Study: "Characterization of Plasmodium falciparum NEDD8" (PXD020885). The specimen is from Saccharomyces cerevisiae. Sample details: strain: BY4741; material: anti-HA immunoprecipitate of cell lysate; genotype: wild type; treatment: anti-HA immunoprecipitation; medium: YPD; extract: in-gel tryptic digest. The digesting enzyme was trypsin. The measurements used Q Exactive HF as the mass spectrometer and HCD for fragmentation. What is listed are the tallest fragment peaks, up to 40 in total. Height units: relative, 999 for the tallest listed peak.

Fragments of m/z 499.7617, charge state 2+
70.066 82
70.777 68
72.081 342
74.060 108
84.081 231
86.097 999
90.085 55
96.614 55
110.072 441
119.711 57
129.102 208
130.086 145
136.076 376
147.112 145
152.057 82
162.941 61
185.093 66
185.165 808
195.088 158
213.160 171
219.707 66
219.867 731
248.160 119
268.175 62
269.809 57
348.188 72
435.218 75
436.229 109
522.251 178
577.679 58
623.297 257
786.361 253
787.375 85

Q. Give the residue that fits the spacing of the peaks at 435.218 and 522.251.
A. The interval measures 87.033 and matches serine (S), residue mass 87.032.

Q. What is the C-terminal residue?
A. Lysine [K].

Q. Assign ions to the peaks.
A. 147.112 = y1, 348.188 = y3, 435.218 = y4, 522.251 = y5, 623.297 = y6, 786.361 = y7, 213.160 = b2, 129.102 = y1-H2O, 130.086 = y1-NH3, 185.165 = a2, 72.081 = Imm-V, 74.060 = Imm-T, 84.081 = Imm-K-NH3, 86.097 = Imm-L/I, 136.076 = Imm-Y

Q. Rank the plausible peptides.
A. LVYTSSNSK
How sure: almost certain